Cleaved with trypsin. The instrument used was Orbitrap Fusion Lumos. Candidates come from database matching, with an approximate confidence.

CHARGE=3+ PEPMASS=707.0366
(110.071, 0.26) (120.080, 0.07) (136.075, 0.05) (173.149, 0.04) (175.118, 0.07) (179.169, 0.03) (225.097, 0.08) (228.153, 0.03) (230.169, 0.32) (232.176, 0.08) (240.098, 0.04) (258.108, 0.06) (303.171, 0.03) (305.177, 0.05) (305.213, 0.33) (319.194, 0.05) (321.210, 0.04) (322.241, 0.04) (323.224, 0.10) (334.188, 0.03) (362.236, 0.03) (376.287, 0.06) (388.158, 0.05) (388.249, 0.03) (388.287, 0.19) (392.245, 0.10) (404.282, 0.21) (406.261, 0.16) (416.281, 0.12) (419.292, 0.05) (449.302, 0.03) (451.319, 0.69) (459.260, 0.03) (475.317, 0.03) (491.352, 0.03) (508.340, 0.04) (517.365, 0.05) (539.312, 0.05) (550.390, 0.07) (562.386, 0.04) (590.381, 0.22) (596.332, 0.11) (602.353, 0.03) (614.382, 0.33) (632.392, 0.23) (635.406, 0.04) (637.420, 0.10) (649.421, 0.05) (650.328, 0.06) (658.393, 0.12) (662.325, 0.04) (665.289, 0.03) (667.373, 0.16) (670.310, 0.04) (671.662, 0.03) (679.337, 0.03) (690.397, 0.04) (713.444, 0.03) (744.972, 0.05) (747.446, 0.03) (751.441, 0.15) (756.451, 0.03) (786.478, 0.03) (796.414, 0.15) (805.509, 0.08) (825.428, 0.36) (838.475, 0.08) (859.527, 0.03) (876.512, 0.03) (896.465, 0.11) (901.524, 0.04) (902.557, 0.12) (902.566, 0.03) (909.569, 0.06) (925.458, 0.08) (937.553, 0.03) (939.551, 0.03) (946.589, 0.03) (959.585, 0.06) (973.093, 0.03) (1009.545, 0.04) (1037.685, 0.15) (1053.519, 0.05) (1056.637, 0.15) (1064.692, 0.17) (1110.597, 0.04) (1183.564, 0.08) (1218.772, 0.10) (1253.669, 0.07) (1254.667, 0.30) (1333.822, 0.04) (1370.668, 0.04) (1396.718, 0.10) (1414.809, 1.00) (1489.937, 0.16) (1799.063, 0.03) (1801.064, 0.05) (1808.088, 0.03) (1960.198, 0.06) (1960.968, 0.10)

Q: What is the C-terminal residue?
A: It is lysine (K).

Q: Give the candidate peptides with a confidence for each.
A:
  [TMTpro]-SFGAEEQEVSHYK[TMTpro]: 99%

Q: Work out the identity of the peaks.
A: 110.071 is H immonium, 120.080 is F immonium, 136.075 is Y immonium, 240.098 is internal-GAE-H2O, 258.108 is internal-GAE, 305.213 is intact tag, 388.158 is internal-SHY, 392.245 is b1, 451.319 is y1, 539.312 is b2, 596.332 is b3, 614.382 is y2, 667.373 is b4, 751.441 is y3, 796.414 is b5, 838.475 is y4, 925.458 is b6, 1053.519 is b7

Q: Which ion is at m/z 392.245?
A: m/z 392.245 = b1; the first residue (S), charge 1+.

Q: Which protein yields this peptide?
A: Antigen peptide transporter 2 (Tap2, P36371), residues 343 to 355.

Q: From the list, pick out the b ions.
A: b1, b2, b3, b4, b5, b6 and b7.

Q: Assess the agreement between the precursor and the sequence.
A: Calc. m/z 707.0366, error 0.0 ppm.